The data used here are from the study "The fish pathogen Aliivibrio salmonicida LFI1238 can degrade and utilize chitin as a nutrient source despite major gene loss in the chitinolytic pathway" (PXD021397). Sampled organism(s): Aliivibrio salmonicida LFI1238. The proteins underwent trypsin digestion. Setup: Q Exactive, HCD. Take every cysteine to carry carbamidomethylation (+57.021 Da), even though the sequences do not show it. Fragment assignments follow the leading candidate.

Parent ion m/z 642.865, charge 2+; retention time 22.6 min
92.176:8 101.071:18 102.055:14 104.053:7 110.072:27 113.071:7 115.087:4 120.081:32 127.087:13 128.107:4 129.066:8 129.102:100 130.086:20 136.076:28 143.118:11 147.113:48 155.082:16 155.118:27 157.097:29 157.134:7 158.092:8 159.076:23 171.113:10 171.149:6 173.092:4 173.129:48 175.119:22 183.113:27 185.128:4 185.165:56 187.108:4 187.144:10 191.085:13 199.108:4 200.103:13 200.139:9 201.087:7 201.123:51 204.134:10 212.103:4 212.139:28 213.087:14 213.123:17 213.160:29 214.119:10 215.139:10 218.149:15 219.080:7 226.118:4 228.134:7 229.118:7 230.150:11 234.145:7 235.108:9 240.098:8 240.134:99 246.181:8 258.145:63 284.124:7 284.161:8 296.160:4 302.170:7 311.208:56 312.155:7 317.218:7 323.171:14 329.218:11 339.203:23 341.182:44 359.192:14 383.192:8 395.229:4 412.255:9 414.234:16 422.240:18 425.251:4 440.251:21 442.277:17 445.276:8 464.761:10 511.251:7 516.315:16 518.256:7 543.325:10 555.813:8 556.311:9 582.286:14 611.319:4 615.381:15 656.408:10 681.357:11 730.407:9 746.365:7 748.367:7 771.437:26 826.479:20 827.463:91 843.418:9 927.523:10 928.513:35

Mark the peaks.
y1 147.113; y2 246.181; y3 317.218; y4 445.276; y5 516.315; y6 615.381; y7 730.407; y8 827.463; y8++ 414.234; y9 928.513; y9++ 464.761; b2 157.097; b3 258.145; y1-NH3 130.086; y11-H2O++ 555.813; y11-NH3++ 556.311; b3-H2O 240.134; b4-H2O 339.203; b5-H2O 440.251; a2 129.102; a3 230.150; int. TVT-H2O 284.161; int. TVT 302.170; int. PN[+0.9840]V 312.155; int. GTVT 359.192; int. PN[+0.9840]VA 383.192; int. PN[+0.9840]VAQ 511.251; int. PN[+0.9840]VAQA 582.286; imm(Q) 101.071

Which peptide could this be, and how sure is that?
VGTVTPN[+0.9840]VAQAVK 99%

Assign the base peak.
The ion a2 gives the peak at m/z 129.102; it corresponds to the first 2 residues (VG), charge 1+, minus CO.

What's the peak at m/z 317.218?
The ion y3 accounts for m/z 317.218: the last 3 residues (AVK), charge 1+.

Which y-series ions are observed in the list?
y1, y2, y3, y4, y5, y6, y7, y8 and y9.